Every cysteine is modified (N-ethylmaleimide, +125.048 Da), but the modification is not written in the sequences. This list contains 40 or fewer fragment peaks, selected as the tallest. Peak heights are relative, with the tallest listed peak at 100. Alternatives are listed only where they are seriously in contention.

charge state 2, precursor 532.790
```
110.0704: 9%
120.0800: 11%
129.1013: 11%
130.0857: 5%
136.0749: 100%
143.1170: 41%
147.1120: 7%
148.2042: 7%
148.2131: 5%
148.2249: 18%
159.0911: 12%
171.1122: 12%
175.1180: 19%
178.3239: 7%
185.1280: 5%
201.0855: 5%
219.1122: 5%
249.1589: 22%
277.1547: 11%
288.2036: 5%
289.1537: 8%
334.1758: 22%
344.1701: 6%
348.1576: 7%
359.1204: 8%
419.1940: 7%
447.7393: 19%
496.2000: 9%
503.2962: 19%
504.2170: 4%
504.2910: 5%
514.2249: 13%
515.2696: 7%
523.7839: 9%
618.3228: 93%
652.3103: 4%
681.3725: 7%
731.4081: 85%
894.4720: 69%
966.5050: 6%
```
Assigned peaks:
  175.1180 y1
  288.2036 y2
  503.2962 y4
  618.3228 y5
  731.4081 y6
  894.4720 y7
  447.7393 y7(2+)
  171.1122 b2
  334.1758 b3
  143.1170 a2
  523.7839 parent-H2O(2+)
  249.1589 internal LY-CO
  277.1547 internal LY
  136.0749 imm(Y)
Peptide call: GLYLDNTLR
Chance of being right: 99%
Theoretical neutral mass: 1063.5662 Da; Matched intensity: 73%; Observed mass: 1063.565 Da

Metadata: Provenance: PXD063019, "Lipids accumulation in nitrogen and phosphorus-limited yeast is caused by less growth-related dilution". The study's record names Yarrowia lipolytica and Rhodotorula toruloides. Experimental condition: strain: IFO0880; material: cells; method: label-free data-dependent acquisition, Orbitrap Fusion Lumos. The proteins were cleaved with trypsin. Fragmentation was carried out by HCD.